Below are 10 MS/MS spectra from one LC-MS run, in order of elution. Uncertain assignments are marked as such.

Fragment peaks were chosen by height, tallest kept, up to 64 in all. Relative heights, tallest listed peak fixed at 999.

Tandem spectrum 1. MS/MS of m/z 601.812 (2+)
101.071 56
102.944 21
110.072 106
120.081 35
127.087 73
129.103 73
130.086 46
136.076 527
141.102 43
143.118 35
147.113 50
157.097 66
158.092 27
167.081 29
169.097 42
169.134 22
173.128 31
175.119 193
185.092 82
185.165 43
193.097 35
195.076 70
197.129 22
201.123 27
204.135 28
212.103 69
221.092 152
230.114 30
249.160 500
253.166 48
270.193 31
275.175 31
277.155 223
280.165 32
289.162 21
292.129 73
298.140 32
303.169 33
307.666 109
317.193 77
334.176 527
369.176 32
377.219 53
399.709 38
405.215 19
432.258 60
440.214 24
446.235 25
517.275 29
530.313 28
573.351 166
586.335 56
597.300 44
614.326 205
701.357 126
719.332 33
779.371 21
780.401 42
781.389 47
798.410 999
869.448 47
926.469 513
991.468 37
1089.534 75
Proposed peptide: IYGAPSPAEAAR (high)
Molecular formula: C53H83N15O17; Bond coverage: 10 of 11; Observed mass: 1201.609 Da
Peak assignments:
101.071 56 unknown
102.944 21 unknown
110.072 106 unknown
120.081 35 unknown
127.087 73 unknown
129.103 73 unknown
130.086 46 unknown
136.076 527 immonium Y
141.102 43 int. AP-CO
143.118 35 unknown
147.113 50 unknown
157.097 66 int. PS-CO
158.092 27 y1-NH3
167.081 29 int. PS-H2O
169.097 42 int. AP
169.134 22 unknown
173.128 31 unknown
175.119 193 y1
185.092 82 int. PS
185.165 43 unknown
193.097 35 int. YG-CO
195.076 70 unknown
197.129 22 unknown
201.123 27 unknown
204.135 28 unknown
212.103 69 unknown
221.092 152 int. YG
230.114 30 unknown
249.160 500 a2
253.166 48 unknown
270.193 31 unknown
275.175 31 unknown
277.155 223 b2
280.165 32 unknown
289.162 21 unknown
292.129 73 int. YGA
298.140 32 int. PAE
303.169 33 unknown
307.666 109 y6(2+)
317.193 77 y3
334.176 527 b3
369.176 32 int. PAEA
377.219 53 a4
399.709 38 y8(2+)
405.215 19 b4
432.258 60 unknown
440.214 24 int. PAEAA
446.235 25 y4
517.275 29 y5
530.313 28 unknown
573.351 166 unknown
586.335 56 unknown
597.300 44 y6-NH3
614.326 205 y6
701.357 126 y7
719.332 33 unknown
779.371 21 unknown
780.401 42 y8-H2O
781.389 47 y8-NH3
798.410 999 y8
869.448 47 y9
926.469 513 y10
991.468 37 unknown
1089.534 75 y11

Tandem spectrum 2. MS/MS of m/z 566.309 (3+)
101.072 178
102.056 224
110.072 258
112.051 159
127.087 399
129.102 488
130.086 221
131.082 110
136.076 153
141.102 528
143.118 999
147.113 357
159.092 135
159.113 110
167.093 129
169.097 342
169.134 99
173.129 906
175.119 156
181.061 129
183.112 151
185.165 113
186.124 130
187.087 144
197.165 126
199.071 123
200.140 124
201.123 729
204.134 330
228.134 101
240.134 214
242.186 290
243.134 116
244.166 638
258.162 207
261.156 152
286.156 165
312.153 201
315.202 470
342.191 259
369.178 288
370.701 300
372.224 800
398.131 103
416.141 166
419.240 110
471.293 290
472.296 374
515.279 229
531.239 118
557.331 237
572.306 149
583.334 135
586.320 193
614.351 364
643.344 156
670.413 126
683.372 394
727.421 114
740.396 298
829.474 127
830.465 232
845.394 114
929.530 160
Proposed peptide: (cam)-KTDIVLESAPAAEPAK (low); else KTDIVLE(cam)SAPAAEPAK (very low)
The doubt is over which residue is modified.
Observed mass: 1695.905 Da
Peak assignments for the leading candidate:
101.072 178 unknown
102.056 224 immonium E
110.072 258 unknown
112.051 159 unknown
127.087 399 unknown
129.102 488 y1-H2O
130.086 221 y1-NH3
131.082 110 unknown
136.076 153 unknown
141.102 528 unknown
143.118 999 unknown
147.113 357 y1
159.092 135 unknown
159.113 110 unknown
167.093 129 unknown
169.097 342 unknown
169.134 99 unknown
173.129 906 unknown
175.119 156 unknown
181.061 129 unknown
183.112 151 unknown
185.165 113 unknown
186.124 130 b1
187.087 144 unknown
197.165 126 unknown
199.071 123 unknown
200.140 124 y2-H2O
201.123 729 y2-NH3
204.134 330 unknown
228.134 101 unknown
240.134 214 int. APA
242.186 290 unknown
243.134 116 unknown
244.166 638 unknown
258.162 207 unknown
261.156 152 unknown
286.156 165 unknown
312.153 201 unknown
315.202 470 y3
342.191 259 y7(2+)
369.178 288 int. PAAE
370.701 300 unknown
372.224 800 unknown
398.131 103 unknown
416.141 166 unknown
419.240 110 unknown
471.293 290 unknown
472.296 374 unknown
515.279 229 b4
531.239 118 unknown
557.331 237 unknown
572.306 149 unknown
583.334 135 unknown
586.320 193 y6
614.351 364 b5
643.344 156 unknown
670.413 126 unknown
683.372 394 y7
727.421 114 unknown
740.396 298 unknown
829.474 127 unknown
830.465 232 unknown
845.394 114 unknown
929.530 160 unknown

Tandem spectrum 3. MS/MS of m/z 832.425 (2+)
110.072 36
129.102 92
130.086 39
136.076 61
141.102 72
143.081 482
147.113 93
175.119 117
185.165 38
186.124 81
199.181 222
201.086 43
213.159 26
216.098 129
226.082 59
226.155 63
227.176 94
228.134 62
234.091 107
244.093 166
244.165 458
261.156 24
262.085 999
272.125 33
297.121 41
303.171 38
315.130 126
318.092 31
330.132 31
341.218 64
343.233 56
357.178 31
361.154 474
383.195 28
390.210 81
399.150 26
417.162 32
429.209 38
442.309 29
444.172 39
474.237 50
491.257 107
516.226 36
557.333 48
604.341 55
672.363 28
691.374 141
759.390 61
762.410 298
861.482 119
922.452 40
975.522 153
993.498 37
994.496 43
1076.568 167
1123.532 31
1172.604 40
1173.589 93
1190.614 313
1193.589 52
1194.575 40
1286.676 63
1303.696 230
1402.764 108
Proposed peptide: (carb)-SMVINTNVASLTSQR (fairly high)
Molecular formula: C67H118N22O25S; Bond coverage: 12 of 14; Observed mass: 1662.835 Da
Peak assignments:
110.072 36 unknown
129.102 92 unknown
130.086 39 unknown
136.076 61 unknown
141.102 72 unknown
143.081 482 unknown
147.113 93 unknown
175.119 117 y1
185.165 38 int. VI-CO
186.124 81 unknown
199.181 222 unknown
201.086 43 unknown
213.159 26 int. VI
216.098 129 int. NT
226.082 59 unknown
226.155 63 unknown
227.176 94 unknown
228.134 62 int. IN
234.091 107 a2
244.093 166 unknown
244.165 458 unknown
261.156 24 unknown
262.085 999 b2
272.125 33 unknown
297.121 41 unknown
303.171 38 unknown
315.130 126 unknown
318.092 31 unknown
330.132 31 unknown
341.218 64 unknown
343.233 56 unknown
357.178 31 unknown
361.154 474 b3
383.195 28 unknown
390.210 81 y3
399.150 26 unknown
417.162 32 unknown
429.209 38 int. NTNV
442.309 29 unknown
444.172 39 unknown
474.237 50 b4
491.257 107 y4
516.226 36 unknown
557.333 48 unknown
604.341 55 y5
672.363 28 unknown
691.374 141 y6
759.390 61 unknown
762.410 298 y7
861.482 119 y8
922.452 40 unknown
975.522 153 y9
993.498 37 unknown
994.496 43 unknown
1076.568 167 y10
1123.532 31 unknown
1172.604 40 y11-H2O
1173.589 93 b11
1190.614 313 y11
1193.589 52 unknown
1194.575 40 unknown
1286.676 63 y12-NH3
1303.696 230 y12
1402.764 108 y13

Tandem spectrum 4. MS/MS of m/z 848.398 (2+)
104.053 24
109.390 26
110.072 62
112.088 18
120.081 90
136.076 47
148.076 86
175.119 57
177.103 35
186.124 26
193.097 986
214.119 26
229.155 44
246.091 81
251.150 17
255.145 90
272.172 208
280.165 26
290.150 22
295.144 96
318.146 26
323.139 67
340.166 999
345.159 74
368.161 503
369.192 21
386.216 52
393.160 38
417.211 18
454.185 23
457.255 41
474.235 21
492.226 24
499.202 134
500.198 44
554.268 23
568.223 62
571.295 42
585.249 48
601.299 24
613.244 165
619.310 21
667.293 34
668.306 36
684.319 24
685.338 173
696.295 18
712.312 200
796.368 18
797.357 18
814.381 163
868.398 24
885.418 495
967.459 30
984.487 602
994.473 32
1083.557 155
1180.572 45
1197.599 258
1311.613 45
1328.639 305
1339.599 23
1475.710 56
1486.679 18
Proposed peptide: (cam)-YFMNVVAENNANPR (fairly high)
Molecular formula: C73H110N22O23S; Bond coverage: 13 of 13; Observed mass: 1694.781 Da
Peak assignments:
104.053 24 immonium M
109.390 26 unknown
110.072 62 unknown
112.088 18 immonium R-NH3
120.081 90 immonium F
136.076 47 immonium Y
148.076 86 unknown
175.119 57 y1
177.103 35 unknown
186.124 26 int. NV-CO
193.097 986 a1
214.119 26 int. NV
229.155 44 unknown
246.091 81 int. MN
251.150 17 unknown
255.145 90 y2-NH3
272.172 208 y2
280.165 26 unknown
290.150 22 unknown
295.144 96 unknown
318.146 26 unknown
323.139 67 unknown
340.166 999 a2
345.159 74 int. MNV
368.161 503 b2
369.192 21 y3-NH3
386.216 52 y3
393.160 38 int. FMN
417.211 18 unknown
454.185 23 unknown
457.255 41 y4
474.235 21 unknown
492.226 24 int. FMNV
499.202 134 b3
500.198 44 unknown
554.268 23 y5-NH3
568.223 62 unknown
571.295 42 y5
585.249 48 a4
601.299 24 unknown
613.244 165 b4
619.310 21 unknown
667.293 34 unknown
668.306 36 y6-NH3
684.319 24 a5
685.338 173 y6
696.295 18 unknown
712.312 200 b5
796.368 18 y7-H2O
797.357 18 y7-NH3
814.381 163 y7
868.398 24 y8-NH3
885.418 495 y8
967.459 30 y9-NH3
984.487 602 y9
994.473 32 unknown
1083.557 155 y10
1180.572 45 y11-NH3
1197.599 258 y11
1311.613 45 y12-NH3
1328.639 305 y12
1339.599 23 unknown
1475.710 56 y13
1486.679 18 unknown

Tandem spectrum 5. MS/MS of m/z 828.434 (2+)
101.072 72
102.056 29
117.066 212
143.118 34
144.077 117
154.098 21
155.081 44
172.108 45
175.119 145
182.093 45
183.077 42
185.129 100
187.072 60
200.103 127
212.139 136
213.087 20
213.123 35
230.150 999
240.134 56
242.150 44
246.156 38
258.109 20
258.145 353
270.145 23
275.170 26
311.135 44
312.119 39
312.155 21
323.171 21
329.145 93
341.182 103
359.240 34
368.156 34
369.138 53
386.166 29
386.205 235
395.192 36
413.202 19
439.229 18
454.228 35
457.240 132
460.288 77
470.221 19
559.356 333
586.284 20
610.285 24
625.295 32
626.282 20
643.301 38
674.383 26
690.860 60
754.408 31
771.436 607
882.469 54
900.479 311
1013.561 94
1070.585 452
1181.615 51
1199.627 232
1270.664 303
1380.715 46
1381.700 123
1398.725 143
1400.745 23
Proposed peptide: (cam)-SIQAEGIEPDVTLAR (medium)
Observed mass: 1654.853 Da
Peak assignments:
101.072 72 immonium Q
102.056 29 immonium E
117.066 212 a1
143.118 34 unknown
144.077 117 unknown
154.098 21 unknown
155.081 44 unknown
172.108 45 int. QA-CO
175.119 145 y1
182.093 45 unknown
183.077 42 unknown
185.129 100 int. LA
187.072 60 int. EG
200.103 127 int. QA
212.139 136 unknown
213.087 20 int. PD
213.123 35 unknown
230.150 999 a2
240.134 56 b2-H2O
242.150 44 int. IQ
246.156 38 y2
258.109 20 int. AEG
258.145 353 b2
270.145 23 unknown
275.170 26 unknown
311.135 44 int. QAE-H2O
312.119 39 unknown
312.155 21 int. PDV
323.171 21 unknown
329.145 93 int. QAE
341.182 103 unknown
359.240 34 y3
368.156 34 unknown
369.138 53 unknown
386.166 29 int. QAEG
386.205 235 b3
395.192 36 unknown
413.202 19 int. PDVT
439.229 18 b4-H2O
454.228 35 unknown
457.240 132 b4
460.288 77 y4
470.221 19 unknown
559.356 333 y5
586.284 20 b5
610.285 24 unknown
625.295 32 b6-H2O
626.282 20 b6-NH3
643.301 38 b6
674.383 26 y6
690.860 60 y13-H2O(2+)
754.408 31 y7-NH3
771.436 607 y7
882.469 54 y8-H2O
900.479 311 y8
1013.561 94 y9
1070.585 452 y10
1181.615 51 y11-H2O
1199.627 232 y11
1270.664 303 y12
1380.715 46 y13-H2O
1381.700 123 y13-NH3
1398.725 143 y13
1400.745 23 unknown

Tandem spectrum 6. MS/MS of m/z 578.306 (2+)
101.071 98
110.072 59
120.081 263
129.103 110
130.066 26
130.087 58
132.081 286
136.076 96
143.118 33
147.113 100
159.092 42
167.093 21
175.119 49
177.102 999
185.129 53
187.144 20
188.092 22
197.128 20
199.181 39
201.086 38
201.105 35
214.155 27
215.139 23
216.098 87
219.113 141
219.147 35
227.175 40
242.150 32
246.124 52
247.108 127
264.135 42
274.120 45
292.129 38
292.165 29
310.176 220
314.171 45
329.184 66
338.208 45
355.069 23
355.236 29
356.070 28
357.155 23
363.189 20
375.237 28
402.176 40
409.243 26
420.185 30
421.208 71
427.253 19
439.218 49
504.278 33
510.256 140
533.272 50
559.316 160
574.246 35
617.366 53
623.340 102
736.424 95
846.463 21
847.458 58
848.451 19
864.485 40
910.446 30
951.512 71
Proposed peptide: (cam)-FSQLLAEYK (fairly high)
Molecular formula: C54H82N12O16; Bond coverage: 8 of 8; Observed mass: 1154.597 Da
Peak assignments:
101.071 98 immonium Q
110.072 59 unknown
120.081 263 immonium F
129.103 110 y1-H2O
130.066 26 unknown
130.087 58 y1-NH3
132.081 286 unknown
136.076 96 immonium Y
143.118 33 unknown
147.113 100 y1
159.092 42 unknown
167.093 21 unknown
175.119 49 unknown
177.102 999 a1
185.129 53 int. LA
187.144 20 unknown
188.092 22 unknown
197.128 20 unknown
199.181 39 int. LL-CO
201.086 38 int. AE
201.105 35 unknown
214.155 27 int. QL-CO
215.139 23 unknown
216.098 87 int. SQ
219.113 141 unknown
219.147 35 unknown
227.175 40 int. LL
242.150 32 int. QL
246.124 52 unknown
247.108 127 unknown
264.135 42 a2
274.120 45 b2-H2O
292.129 38 b2
292.165 29 y2-H2O
310.176 220 y2
314.171 45 int. LAE
329.184 66 int. SQL
338.208 45 unknown
355.069 23 unknown
355.236 29 int. QLL
356.070 28 unknown
357.155 23 unknown
363.189 20 unknown
375.237 28 unknown
402.176 40 b3-H2O
409.243 26 unknown
420.185 30 b3
421.208 71 y3-H2O
427.253 19 int. LLAE
439.218 49 y3
504.278 33 unknown
510.256 140 y4
533.272 50 b4
559.316 160 unknown
574.246 35 unknown
617.366 53 unknown
623.340 102 y5
736.424 95 y6
846.463 21 unknown
847.458 58 y7-NH3
848.451 19 unknown
864.485 40 y7
910.446 30 unknown
951.512 71 y8

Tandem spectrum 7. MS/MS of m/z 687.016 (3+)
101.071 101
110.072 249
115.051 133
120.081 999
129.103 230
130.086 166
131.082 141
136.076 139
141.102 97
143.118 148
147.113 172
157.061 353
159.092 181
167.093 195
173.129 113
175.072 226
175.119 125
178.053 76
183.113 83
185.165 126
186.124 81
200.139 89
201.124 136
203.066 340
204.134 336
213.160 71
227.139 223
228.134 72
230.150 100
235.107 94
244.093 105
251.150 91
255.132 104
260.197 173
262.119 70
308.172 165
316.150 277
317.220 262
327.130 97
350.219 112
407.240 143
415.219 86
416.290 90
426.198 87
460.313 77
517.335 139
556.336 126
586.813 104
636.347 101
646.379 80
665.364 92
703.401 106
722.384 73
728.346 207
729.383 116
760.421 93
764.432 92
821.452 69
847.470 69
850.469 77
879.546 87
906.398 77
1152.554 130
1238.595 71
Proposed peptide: SDLVLH(cam)VSDADFNETVLK (low); else SDLVLHVSDADFNE(cam)TVLK (very low)
The doubt is over which residue is modified.
Observed mass: 2058.026 Da
Peak assignments for the leading candidate:
101.071 101 unknown
110.072 249 immonium H
115.051 133 unknown
120.081 999 immonium F
129.103 230 y1-H2O
130.086 166 y1-NH3
131.082 141 unknown
136.076 139 unknown
141.102 97 unknown
143.118 148 unknown
147.113 172 y1
157.061 353 unknown
159.092 181 unknown
167.093 195 unknown
173.129 113 unknown
175.072 226 a2
175.119 125 unknown
178.053 76 unknown
183.113 83 unknown
185.165 126 unknown
186.124 81 unknown
200.139 89 unknown
201.124 136 unknown
203.066 340 b2
204.134 336 unknown
213.160 71 unknown
227.139 223 unknown
228.134 72 unknown
230.150 100 unknown
235.107 94 unknown
244.093 105 unknown
251.150 91 unknown
255.132 104 unknown
260.197 173 y2
262.119 70 unknown
308.172 165 unknown
316.150 277 b3
317.220 262 unknown
327.130 97 unknown
350.219 112 unknown
407.240 143 int. VLH(cam)
415.219 86 b4
416.290 90 unknown
426.198 87 unknown
460.313 77 y4
517.335 139 unknown
556.336 126 unknown
586.813 104 unknown
636.347 101 unknown
646.379 80 unknown
665.364 92 unknown
703.401 106 y6
722.384 73 b6
728.346 207 unknown
729.383 116 unknown
760.421 93 unknown
764.432 92 unknown
821.452 69 b7
847.470 69 unknown
850.469 77 y7
879.546 87 unknown
906.398 77 unknown
1152.554 130 unknown
1238.595 71 y11

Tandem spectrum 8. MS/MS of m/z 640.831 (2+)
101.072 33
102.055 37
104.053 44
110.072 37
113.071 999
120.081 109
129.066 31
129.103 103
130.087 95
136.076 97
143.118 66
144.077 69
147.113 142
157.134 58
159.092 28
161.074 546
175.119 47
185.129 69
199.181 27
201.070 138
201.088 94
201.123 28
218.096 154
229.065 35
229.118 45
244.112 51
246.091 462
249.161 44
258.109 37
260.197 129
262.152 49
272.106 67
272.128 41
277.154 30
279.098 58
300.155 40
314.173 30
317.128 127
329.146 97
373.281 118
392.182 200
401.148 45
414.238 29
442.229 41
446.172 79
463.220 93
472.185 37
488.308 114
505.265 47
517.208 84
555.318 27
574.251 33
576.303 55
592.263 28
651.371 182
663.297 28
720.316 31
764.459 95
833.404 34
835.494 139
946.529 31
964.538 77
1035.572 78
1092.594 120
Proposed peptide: (cam)-MGAEAIYDLLK (fairly high)
Molecular formula: C57H93N13O18S; Bond coverage: 10 of 10; Observed mass: 1279.647 Da
Peak assignments:
101.072 33 int. GA-CO
102.055 37 immonium E
104.053 44 immonium M
110.072 37 unknown
113.071 999 unknown
120.081 109 unknown
129.066 31 int. GA
129.103 103 y1-H2O
130.087 95 y1-NH3
136.076 97 immonium Y
143.118 66 unknown
144.077 69 unknown
147.113 142 y1
157.134 58 int. AI-CO
159.092 28 unknown
161.074 546 a1
175.119 47 unknown
185.129 69 int. AI
199.181 27 unknown
201.070 138 unknown
201.088 94 int. AE
201.123 28 int. DL-CO
218.096 154 a2
229.065 35 unknown
229.118 45 int. DL
244.112 51 unknown
246.091 462 b2
249.161 44 int. IY-CO
258.109 37 int. GAE
260.197 129 y2
262.152 49 unknown
272.106 67 unknown
272.128 41 unknown
277.154 30 int. IY
279.098 58 int. YD
300.155 40 unknown
314.173 30 int. EAI
317.128 127 b3
329.146 97 int. GAEA
373.281 118 y3
392.182 200 int. IYD
401.148 45 unknown
414.238 29 unknown
442.229 41 unknown
446.172 79 b4
463.220 93 int. AIYD
472.185 37 unknown
488.308 114 y4
505.265 47 int. IYDL
517.208 84 b5
555.318 27 unknown
574.251 33 unknown
576.303 55 unknown
592.263 28 unknown
651.371 182 y5
663.297 28 unknown
720.316 31 unknown
764.459 95 y6
833.404 34 unknown
835.494 139 y7
946.529 31 y8-H2O
964.538 77 y8
1035.572 78 y9
1092.594 120 y10

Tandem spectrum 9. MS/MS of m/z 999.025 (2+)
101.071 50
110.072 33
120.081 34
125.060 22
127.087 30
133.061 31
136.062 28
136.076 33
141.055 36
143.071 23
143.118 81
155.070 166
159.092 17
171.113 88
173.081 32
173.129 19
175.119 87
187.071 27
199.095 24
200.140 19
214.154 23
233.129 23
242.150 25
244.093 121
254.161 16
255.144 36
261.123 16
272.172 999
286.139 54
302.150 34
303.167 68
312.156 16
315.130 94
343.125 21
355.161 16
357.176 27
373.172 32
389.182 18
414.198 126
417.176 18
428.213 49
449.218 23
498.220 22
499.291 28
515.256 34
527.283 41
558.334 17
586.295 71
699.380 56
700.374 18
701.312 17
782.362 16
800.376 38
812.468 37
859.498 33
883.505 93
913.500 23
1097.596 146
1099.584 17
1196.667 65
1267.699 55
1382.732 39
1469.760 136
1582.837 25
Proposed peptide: VADQISDAVVDALLAQDPR with an M+1 precursor (high)
Molecular formula: C85H142N24O31; Bond coverage: 15 of 18; Observed mass: 1996.035 Da (M+1 peak)
Peak assignments:
101.071 50 immonium Q
110.072 33 unknown
120.081 34 unknown
125.060 22 unknown
127.087 30 unknown
133.061 31 unknown
136.062 28 unknown
136.076 33 unknown
141.055 36 unknown
143.071 23 unknown
143.118 81 a2
155.070 166 unknown
159.092 17 unknown
171.113 88 b2
173.081 32 unknown
173.129 19 unknown
175.119 87 y1
187.071 27 int. AD
199.095 24 unknown
200.140 19 unknown
214.154 23 int. QI-CO
233.129 23 unknown
242.150 25 int. QI
244.093 121 int. DQ
254.161 16 y2-H2O
255.144 36 y2-NH3
261.123 16 unknown
272.172 999 y2
286.139 54 b3
302.150 34 unknown
303.167 68 unknown
312.156 16 unknown
315.130 94 int. ADQ
343.125 21 unknown
355.161 16 unknown
357.176 27 int. DQI
373.172 32 int. SDAV
389.182 18 unknown
414.198 126 b4
417.176 18 unknown
428.213 49 int. ADQI
449.218 23 unknown
498.220 22 unknown
499.291 28 a5
515.256 34 y4
527.283 41 b5
558.334 17 unknown
586.295 71 y5
699.380 56 y6
700.374 18 unknown
701.312 17 unknown
782.362 16 b8-H2O
800.376 38 b8
812.468 37 y7
859.498 33 unknown
883.505 93 y8
913.500 23 unknown
1097.596 146 y10
1099.584 17 unknown
1196.667 65 y11
1267.699 55 y12
1382.732 39 y13
1469.760 136 y14
1582.837 25 y15

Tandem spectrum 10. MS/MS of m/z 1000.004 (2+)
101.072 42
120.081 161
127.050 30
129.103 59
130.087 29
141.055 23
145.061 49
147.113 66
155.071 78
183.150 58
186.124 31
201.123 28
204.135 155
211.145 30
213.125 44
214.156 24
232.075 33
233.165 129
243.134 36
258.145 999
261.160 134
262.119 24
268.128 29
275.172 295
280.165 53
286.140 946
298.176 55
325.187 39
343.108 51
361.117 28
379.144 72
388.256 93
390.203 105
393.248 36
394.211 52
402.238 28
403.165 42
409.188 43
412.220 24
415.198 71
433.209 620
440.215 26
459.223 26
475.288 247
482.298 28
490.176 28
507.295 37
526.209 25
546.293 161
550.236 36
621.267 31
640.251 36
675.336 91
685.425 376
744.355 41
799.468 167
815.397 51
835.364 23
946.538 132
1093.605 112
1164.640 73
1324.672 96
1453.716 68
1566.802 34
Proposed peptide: (cam)-DIFLEC(cam)AFFNPISIAGK (medium)
Observed mass: 1997.993 Da
Peak assignments:
101.072 42 unknown
120.081 161 immonium F
127.050 30 unknown
129.103 59 y1-H2O
130.087 29 y1-NH3
141.055 23 unknown
145.061 49 a1
147.113 66 y1
155.071 78 unknown
183.150 58 int. PI-CO
186.124 31 y2-H2O
201.123 28 int. IS
204.135 155 y2
211.145 30 int. PI
213.125 44 unknown
214.156 24 unknown
232.075 33 int. C(cam)A
233.165 129 int. IF-CO
243.134 36 int. LE
258.145 999 a2
261.160 134 int. IF
262.119 24 int. FN
268.128 29 b2-H2O
275.172 295 y3
280.165 53 int. PIS-H2O
286.140 946 b2
298.176 55 int. PIS
325.187 39 int. NPI
343.108 51 int. EC(cam)A-H2O
361.117 28 int. EC(cam)A
379.144 72 int. C(cam)AF
388.256 93 y4
390.203 105 int. FLE
393.248 36 unknown
394.211 52 unknown
402.238 28 unknown
403.165 42 int. LEC(cam)
409.188 43 int. FFN
412.220 24 int. NPIS
415.198 71 b3-H2O
433.209 620 b3
440.215 26 unknown
459.223 26 unknown
475.288 247 y5
482.298 28 int. PISIA
490.176 28 unknown
507.295 37 unknown
526.209 25 int. C(cam)AFF
546.293 161 b4
550.236 36 int. FLEC(cam)
621.267 31 unknown
640.251 36 unknown
675.336 91 b5
685.425 376 y7
744.355 41 unknown
799.468 167 y8
815.397 51 unknown
835.364 23 b6
946.538 132 y9
1093.605 112 y10
1164.640 73 y11
1324.672 96 y12
1453.716 68 y13
1566.802 34 y14

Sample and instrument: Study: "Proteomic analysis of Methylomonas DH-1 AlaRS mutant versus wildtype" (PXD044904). The sample is from Methylomonas sp. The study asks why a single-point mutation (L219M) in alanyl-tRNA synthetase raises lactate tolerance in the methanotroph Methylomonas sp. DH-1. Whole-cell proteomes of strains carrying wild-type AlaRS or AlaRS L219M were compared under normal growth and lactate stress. Recorded for this sample: strain: DH-1; material: cells; medium: nitrate mineral salts medium with 20% methane. The protease here was trypsin. MS instrument: Q Exactive Plus | fragmentation: HCD.